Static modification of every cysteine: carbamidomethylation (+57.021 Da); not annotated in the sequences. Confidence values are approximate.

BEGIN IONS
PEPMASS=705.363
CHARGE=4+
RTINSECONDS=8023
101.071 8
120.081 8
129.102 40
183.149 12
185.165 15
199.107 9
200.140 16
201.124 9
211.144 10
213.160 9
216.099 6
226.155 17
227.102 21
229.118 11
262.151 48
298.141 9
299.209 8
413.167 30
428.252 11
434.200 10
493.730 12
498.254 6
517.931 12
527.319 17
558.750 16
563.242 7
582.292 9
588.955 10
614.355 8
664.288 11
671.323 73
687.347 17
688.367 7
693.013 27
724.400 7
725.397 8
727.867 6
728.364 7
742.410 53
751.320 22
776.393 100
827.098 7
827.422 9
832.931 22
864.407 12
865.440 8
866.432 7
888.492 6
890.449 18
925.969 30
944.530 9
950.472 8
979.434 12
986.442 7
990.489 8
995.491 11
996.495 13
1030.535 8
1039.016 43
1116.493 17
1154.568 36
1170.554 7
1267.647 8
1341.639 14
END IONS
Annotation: [(262.151, "y2"), (434.200, "y4"), (563.242, "y5"), (664.288, "y6"), (751.320, "y7"), (864.407, "y8"), (979.434, "y9"), (1116.493, "y10"), (558.750, "y10^2+"), (1341.639, "y12"), (671.323, "y12^2+"), (727.867, "y13^2+"), (776.393, "y14^2+"), (517.931, "y14^3+"), (832.931, "y15^2+"), (890.449, "y16^2+"), (925.969, "y17^2+"), (990.489, "y18^2+"), (1039.016, "y19^2+"), (693.013, "y19^3+"), (200.140, "b2"), (299.209, "b3"), (428.252, "b4"), (527.319, "b5"), (614.355, "b6"), (742.410, "b7"), (1154.568, "b11"), (1267.647, "b12"), (724.400, "b7-H2O"), (183.149, "internal LP-CO"), (199.107, "internal PE-CO"), (201.124, "internal LS"), (211.144, "internal LP"), (216.099, "internal SQ"), (226.155, "internal PK"), (227.102, "internal PE"), (229.118, "internal VE"), (298.141, "internal PEA"), (413.167, "internal PEAD"), (101.071, "imm(Q)"), (728.364, "y13^2+ M+1")]
Proposed sequence: AKVEVSQPEADLPLPKHDLSTEGDSR (prob. 99%)
PTMs: none
Calculated mass: 2817.4145 Da
Intensity explained: 77%
Protein match: Protein AHNAK2 (AHNAK2, Q8IVF2)
Position in protein: 5109-5134
Organism: Homo sapiens
Residues the ladder does not order: A1-K2, P15-K16, G23-D24, S25-R26

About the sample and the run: Species: Homo sapiens. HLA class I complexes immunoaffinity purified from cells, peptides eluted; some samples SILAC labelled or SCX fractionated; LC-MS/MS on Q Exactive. Recorded for this sample: strain: HCC1143; material: cells; extract: HLA class I bound peptides (immunoprecipitation); method: Q Exactive. Fragmentation method: HCD.